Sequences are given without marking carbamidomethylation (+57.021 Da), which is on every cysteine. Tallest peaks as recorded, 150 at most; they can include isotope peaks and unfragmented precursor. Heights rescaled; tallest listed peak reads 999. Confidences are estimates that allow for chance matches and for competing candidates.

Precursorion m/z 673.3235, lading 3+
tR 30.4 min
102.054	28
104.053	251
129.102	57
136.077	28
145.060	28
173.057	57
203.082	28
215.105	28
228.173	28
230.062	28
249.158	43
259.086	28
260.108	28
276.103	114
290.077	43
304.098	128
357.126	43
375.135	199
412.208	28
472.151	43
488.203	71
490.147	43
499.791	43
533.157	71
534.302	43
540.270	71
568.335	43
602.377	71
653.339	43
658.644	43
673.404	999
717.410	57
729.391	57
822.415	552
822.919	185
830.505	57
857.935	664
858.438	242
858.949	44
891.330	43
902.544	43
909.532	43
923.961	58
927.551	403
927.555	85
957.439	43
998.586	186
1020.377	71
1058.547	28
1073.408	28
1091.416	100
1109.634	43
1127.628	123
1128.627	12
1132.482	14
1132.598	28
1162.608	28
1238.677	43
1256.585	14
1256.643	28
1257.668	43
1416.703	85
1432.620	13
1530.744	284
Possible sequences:
- DGMALNCEEAPLDVDIKK [0.99]
Mass error: -0.5 ppm
Share of listed intensity explained: 65%
Peak identities:
y5: 602.377
y6: 717.410
y7: 830.505
y8: 927.551
y9: 998.586
y9(2+): 499.791
y10: 1127.628
y12: 1416.703
y13: 1530.744
y14(2+): 822.415
y15(2+): 857.935
b2: 173.057
b3: 304.098
b4: 375.135
b8: 891.330
b9: 1020.377
b10: 1091.416
y1-18: 129.102
y8-18: 909.532
y10-18: 1109.634
y11-18: 1238.677
b4-18: 357.126
b10-18: 1073.408
a2: 145.060
a3: 276.103
int. GMA: 260.108
Imm-E: 102.054
Imm-M: 104.053
y14(2+) 13C: 822.919
y15(2+) 13C: 858.438
y10 13C: 1128.627

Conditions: The sample derives from Actinidia chinensis. Sample conditions: material: extracellular vesicles from pollen; treatment: germinated pollen; medium: germination medium (10% sucrose, boric acid, calcium nitrate). Digested with trypsin. Recorded on TripleTOF 6600.